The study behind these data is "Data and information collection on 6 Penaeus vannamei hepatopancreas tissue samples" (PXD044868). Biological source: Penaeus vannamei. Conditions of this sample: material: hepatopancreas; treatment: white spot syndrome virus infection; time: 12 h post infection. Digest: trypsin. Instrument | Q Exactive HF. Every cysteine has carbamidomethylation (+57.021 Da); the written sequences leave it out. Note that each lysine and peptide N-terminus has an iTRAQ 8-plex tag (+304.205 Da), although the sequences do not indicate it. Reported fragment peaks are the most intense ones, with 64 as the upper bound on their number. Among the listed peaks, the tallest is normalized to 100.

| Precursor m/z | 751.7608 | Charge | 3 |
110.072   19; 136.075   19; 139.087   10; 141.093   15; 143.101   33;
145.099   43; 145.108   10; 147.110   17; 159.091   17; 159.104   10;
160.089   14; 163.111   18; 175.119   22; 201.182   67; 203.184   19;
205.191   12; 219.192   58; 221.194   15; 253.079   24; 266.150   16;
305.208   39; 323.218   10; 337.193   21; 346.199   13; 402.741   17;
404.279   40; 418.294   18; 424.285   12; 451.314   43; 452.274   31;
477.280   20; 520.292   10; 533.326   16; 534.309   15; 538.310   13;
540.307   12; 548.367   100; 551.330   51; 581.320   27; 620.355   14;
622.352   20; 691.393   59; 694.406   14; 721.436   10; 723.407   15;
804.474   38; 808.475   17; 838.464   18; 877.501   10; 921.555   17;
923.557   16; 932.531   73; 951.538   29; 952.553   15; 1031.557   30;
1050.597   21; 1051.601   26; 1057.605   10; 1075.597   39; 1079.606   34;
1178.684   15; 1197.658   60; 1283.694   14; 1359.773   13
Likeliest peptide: VESALQFVPTNTNPK, probability 0.99
Modified residues: only the fixed ones
Calculated mass: 2252.2626 Da
Bonds covered: 11 of 14
Precursor neutral mass: 2252.261 Da
Residues the ladder does not order: P9-T10, N11-N13
Peak identities:
y2: 548.367
b6: 932.531
b4: 691.393
y1: 451.314
b1: 404.279
y7: 1075.597
b5: 804.474
b7: 1079.606
a7: 1051.601
y12-H2O 2+: 808.475
b2: 533.326
b8: 1178.684
b3: 620.355
y7 2+: 538.310
b10-NH3: 1359.773
y5: 877.501
y7-H2O: 1057.605